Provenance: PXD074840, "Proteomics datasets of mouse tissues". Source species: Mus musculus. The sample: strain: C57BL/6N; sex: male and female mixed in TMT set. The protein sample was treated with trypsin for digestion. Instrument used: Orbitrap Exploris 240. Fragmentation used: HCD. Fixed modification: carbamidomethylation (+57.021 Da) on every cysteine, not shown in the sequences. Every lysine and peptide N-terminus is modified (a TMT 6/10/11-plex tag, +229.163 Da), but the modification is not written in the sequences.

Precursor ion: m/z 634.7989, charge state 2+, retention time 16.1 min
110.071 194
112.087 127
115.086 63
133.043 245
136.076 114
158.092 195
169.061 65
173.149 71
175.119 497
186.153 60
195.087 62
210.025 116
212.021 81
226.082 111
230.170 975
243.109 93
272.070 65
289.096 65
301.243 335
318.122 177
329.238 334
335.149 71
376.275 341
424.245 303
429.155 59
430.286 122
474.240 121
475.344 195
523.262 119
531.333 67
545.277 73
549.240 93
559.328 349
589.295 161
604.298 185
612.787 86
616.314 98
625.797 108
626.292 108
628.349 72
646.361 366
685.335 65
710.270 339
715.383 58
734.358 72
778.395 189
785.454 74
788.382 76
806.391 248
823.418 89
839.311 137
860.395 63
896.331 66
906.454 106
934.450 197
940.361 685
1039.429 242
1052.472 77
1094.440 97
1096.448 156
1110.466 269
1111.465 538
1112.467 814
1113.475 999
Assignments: y1 +R (175.119) | y2 +C (335.149) | y5 +SCQ (710.270) | y6 +E (839.311) | y7 +T (940.361) | b1 +V (329.238) | b2 +T (430.286) | b3 +E (559.328) | b4 +S (646.361) | b5 +C (806.391) | b6 +Q (934.450) | y1-NH3 (158.092) | y2-NH3 (318.122) | b4-H2O (628.349) | b5-H2O (788.382) | a1 (301.243) | a3 (531.333) | a5 (778.395) | a6 (906.454) | precursor-H2O 2+ (625.797) | precursor-NH3 2+ (626.292) | Imm-R-NH3 (112.087) | Imm-C(cam) (133.043) | whole tag (230.170)
Putative IDs:
#1 VTESCQCR | 0.99
PTMs: only the fixed ones
Calculated mass: 1267.5852 Da
Precursor error: -1.5 ppm
Explained intensity: 48%
Source protein: Selenoprotein P (Selenop, P70274)
Taxon: Mus musculus
Precursor neutral mass: 1267.583 Da